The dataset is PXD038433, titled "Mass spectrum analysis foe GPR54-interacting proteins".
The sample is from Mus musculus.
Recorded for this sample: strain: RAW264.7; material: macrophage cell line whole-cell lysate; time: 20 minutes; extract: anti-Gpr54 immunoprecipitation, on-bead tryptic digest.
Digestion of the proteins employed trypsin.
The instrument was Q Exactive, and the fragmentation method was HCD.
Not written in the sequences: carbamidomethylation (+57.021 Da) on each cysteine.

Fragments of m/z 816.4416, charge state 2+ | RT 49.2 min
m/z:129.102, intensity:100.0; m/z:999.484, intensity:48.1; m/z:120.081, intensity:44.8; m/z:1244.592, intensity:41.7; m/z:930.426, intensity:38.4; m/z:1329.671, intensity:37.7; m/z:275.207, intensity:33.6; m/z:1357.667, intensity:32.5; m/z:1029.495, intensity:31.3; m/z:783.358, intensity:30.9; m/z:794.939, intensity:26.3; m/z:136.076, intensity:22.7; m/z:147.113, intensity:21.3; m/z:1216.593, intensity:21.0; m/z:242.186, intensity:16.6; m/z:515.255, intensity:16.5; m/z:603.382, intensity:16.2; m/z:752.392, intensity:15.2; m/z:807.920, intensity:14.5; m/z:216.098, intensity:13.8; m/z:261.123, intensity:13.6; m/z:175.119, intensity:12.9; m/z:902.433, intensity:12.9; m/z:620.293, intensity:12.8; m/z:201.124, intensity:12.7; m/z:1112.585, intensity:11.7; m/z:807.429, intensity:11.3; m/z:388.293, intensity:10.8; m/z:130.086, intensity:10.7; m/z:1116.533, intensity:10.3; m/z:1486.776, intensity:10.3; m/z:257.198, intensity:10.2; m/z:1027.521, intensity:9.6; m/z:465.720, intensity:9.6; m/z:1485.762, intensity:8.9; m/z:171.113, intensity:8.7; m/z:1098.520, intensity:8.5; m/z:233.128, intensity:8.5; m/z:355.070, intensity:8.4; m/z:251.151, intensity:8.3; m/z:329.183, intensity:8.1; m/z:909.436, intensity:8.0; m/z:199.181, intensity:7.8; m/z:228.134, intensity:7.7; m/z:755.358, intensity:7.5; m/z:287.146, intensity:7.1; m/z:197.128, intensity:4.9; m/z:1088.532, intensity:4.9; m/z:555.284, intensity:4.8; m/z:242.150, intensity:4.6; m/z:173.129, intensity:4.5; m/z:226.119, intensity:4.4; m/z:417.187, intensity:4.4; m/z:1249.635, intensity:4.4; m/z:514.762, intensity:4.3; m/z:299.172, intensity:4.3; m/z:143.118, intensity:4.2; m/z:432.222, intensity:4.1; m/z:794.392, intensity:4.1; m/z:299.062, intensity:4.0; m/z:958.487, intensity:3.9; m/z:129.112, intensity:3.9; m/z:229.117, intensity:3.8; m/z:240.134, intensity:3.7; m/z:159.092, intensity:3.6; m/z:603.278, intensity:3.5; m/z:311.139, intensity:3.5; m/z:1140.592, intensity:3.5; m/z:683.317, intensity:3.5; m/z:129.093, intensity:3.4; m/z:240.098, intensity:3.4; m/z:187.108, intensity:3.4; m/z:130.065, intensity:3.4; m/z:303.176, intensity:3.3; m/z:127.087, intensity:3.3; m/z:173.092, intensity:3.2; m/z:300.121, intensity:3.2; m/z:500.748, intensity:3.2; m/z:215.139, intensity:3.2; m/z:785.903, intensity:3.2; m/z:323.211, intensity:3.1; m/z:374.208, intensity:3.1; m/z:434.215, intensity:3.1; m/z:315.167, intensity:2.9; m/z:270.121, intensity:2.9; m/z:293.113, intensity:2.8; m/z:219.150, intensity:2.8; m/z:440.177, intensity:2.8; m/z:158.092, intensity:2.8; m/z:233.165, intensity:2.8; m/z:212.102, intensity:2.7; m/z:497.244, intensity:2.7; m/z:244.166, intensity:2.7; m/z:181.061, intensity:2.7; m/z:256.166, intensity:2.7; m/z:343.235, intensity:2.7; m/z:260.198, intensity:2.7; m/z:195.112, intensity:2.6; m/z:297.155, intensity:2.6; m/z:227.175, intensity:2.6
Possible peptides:
  (+43.01)-SRFWYFVSQLKK, 55%
Measured neutral mass: 1630.869 Da
Ion assignments: imm F 120.081, y1-H2O 129.102, imm R 129.112, y1-NH3 130.086, imm Y 136.076, y1 147.113, imm W 159.092, internal VS 187.108, internal SQ 216.098, internal QL 242.150, internal LK 242.186, y2-H2O 257.198, b2-NH3 270.121, y2 275.207, b2 287.146, internal VSQ-H2O 297.155, internal YF 311.139, internal VSQ 315.167, internal SQL 329.183, y3 388.293, b3-NH3 417.187, b3 434.215, b6^2 465.720, internal YFVS 497.244, b7^2 515.255, y5 603.382, b4 620.293, a5 755.358, b5 783.358, precursor-H2O^2 807.429, precursor-NH3^2 807.920, a6 902.433, b6 930.426, b7 1029.495, a8 1088.532, b8-H2O 1098.520, b8 1116.533, a9 1216.593, b9 1244.592, a10 1329.671, b10 1357.667, b11 1485.762, b11 M+1 1486.776